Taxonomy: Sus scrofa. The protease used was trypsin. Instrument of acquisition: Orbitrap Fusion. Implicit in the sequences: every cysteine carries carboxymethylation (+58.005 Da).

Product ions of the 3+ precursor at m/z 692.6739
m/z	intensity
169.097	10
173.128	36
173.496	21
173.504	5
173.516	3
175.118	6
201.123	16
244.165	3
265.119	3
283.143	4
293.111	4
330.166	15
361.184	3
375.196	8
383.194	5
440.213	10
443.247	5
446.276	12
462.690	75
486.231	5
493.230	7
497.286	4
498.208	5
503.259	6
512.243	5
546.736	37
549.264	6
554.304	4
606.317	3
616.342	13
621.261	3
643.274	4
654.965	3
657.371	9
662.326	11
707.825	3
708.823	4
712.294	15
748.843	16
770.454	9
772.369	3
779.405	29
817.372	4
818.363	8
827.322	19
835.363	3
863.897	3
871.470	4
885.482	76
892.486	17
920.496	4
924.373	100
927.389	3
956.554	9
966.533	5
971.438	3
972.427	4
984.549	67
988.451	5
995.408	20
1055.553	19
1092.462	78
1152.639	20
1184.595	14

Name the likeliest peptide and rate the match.
KGFIGPGIDVPAPDM(+31.99)STGER - 0.90

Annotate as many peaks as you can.
169.097 is b(2)-NH3 | 175.118 is y(1) | 361.184 is y(3) | 383.194 is int PGID | 443.247 is b(9) 2+ | 446.276 is b(4) | 462.690 is y(8) 2+ | 498.208 is y(9) 2+ | 546.736 is y(10) 2+ | 549.264 is y(5) | 616.342 is b(13)-H2O 2+ | 657.371 is b(7) | 712.294 is y(6) | 770.454 is b(8) | 827.322 is y(7) | 863.897 is y(17)-NH3 2+ | 885.482 is b(9) | 924.373 is y(8) | 956.554 is a(10) | 966.533 is b(10)-H2O | 984.549 is b(10) | 995.408 is y(9) | 1092.462 is y(10) | 1152.639 is b(12)

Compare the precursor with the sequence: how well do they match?
The calculated m/z comes out at 692.6737, for an error of +0.2 ppm.

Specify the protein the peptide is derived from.
Glutamate dehydrogenase 1, mitochondrial (GLUD1, P42174), residues 212 to 231; number of other genes with the same peptide: 5.